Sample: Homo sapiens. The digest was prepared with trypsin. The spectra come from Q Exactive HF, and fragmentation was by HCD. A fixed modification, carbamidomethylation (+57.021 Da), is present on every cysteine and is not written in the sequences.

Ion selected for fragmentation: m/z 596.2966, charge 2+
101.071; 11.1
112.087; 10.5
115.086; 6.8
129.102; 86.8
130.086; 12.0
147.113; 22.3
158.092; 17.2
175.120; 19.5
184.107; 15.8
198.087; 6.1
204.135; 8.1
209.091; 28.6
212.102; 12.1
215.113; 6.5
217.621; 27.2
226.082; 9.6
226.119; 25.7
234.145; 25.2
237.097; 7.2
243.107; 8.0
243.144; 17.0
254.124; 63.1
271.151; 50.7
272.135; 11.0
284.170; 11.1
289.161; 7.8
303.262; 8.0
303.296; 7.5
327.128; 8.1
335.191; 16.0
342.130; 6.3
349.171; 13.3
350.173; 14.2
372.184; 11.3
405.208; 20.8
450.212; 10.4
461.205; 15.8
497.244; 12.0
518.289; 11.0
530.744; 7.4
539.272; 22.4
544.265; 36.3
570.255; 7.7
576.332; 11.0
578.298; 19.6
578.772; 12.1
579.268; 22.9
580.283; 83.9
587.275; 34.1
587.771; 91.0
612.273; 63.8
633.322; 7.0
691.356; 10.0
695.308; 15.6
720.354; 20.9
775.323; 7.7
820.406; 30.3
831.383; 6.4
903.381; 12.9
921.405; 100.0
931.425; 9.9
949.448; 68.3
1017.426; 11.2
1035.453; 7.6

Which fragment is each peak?
imm(Q) (101.071); y1-H2O (129.102); y1-NH3 (130.086); y1 (147.113); b2-NH3 (226.119); b2 (243.144); y3 (335.191); b3 (372.184); y9(2+) (539.272); y5 (576.332); y6 (691.356); y7 (820.406); y8-H2O (931.425); y8 (949.448)

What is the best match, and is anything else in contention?
NKEEDLQSTK
Match confidence: firm

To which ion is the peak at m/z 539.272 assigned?
mz=539.272; ion=y9(2+); description=the last 9 residues (KEEDLQSTK), charge 2+

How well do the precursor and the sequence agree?
The expected m/z is 596.2962, making the error +0.6 ppm.

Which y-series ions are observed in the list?
y1, y3, y5, y6, y7, y8 and y9.

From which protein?
Endoplasmic reticulum lectin 1 (ERLEC1, Q96DZ1), residues 291 to 300.